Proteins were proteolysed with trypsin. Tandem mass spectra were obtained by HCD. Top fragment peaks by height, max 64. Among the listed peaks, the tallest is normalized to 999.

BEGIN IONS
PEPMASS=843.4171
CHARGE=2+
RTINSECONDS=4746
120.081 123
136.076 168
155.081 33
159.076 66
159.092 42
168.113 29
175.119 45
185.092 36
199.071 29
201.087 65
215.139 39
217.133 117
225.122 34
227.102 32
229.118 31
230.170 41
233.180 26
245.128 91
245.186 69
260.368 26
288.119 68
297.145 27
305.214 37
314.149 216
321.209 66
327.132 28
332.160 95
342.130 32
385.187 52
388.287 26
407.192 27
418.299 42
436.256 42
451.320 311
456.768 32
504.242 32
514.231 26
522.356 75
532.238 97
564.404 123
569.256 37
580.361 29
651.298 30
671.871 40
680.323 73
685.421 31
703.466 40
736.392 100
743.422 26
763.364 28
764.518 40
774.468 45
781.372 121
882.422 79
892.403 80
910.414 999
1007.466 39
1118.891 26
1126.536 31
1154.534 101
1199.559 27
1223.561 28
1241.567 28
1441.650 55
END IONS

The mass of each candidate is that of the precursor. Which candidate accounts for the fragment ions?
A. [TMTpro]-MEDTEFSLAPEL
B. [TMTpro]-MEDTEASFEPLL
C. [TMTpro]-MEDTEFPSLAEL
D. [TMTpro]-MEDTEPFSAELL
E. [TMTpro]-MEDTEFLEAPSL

Candidate D, [TMTpro]-MEDTEPFSAELL.

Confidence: 0.99
Fragment assignments: 910.414 = b5; 314.149 = int(PFS-H2O); 120.081 = immonium F; 781.372 = b4; 1154.534 = b7; 532.238 = int(PFSAE); 332.160 = int(PFS); 892.403 = b5-H2O; 882.422 = a5; 680.323 = b3; 245.186 = y2; 288.119 = int(SAE); 1441.650 = b10; 436.256 = b1; 1007.466 = b6; 305.214 = cleaved tag; 1126.536 = a7; 1223.561 = b8-H2O; 1241.567 = b8; 763.364 = b4-H2O